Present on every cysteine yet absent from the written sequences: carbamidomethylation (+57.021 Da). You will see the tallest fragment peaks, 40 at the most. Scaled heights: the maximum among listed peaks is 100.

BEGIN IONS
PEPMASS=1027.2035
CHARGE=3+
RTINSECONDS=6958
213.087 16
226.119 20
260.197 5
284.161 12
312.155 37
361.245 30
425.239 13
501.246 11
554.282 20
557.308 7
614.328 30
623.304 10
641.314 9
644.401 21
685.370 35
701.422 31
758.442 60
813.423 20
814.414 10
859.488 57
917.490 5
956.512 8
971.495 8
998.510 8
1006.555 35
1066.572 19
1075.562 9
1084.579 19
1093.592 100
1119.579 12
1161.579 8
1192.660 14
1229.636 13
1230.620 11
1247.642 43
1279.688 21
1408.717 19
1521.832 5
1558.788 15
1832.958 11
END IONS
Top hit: GAPQFLAQGTLYPDVIESVSFTGGPSVTIK
Confidence in the match: near certain, 99%
PTMs: none
Chemical formula: C141H219N33O44
Bonds covered: 20 of 29
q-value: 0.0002
Precursor neutral mass: 3078.589 Da
Order not fixed by the main ion series: G1-P3, Q4-F5, G9-T10, P13-V15, P25-V27, I29-K30
Assignments:
y2 260.197
y3 361.245
y6 644.401
y7 701.422
y8 758.442
y9 859.488
y10 1006.555
y11 1093.592
y12 1192.660
y13 1279.688
y14 1408.717
y15 1521.832
y18 1832.958
y19²⁺ 998.510
b3 226.119
b5 501.246
b6 614.328
b7 685.370
b8 813.423
b10 971.495
b11 1084.579
b12 1247.642
b15 1558.788
y11-H2O 1075.562
b11-H2O 1066.572
b12-H2O 1229.636
b12-NH3 1230.620
internal-PD 213.087
internal-PSV 284.161
internal-PDV 312.155
internal-PDVI 425.239
internal-PDVIE 554.282
internal-PQFLA 557.308
internal-PDVIES 641.314

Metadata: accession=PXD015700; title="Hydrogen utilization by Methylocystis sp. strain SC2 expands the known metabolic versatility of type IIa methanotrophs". Species sampled: Methylocystis hydrogenophila. Digestion protease: trypsin. Source instrument: Q Exactive.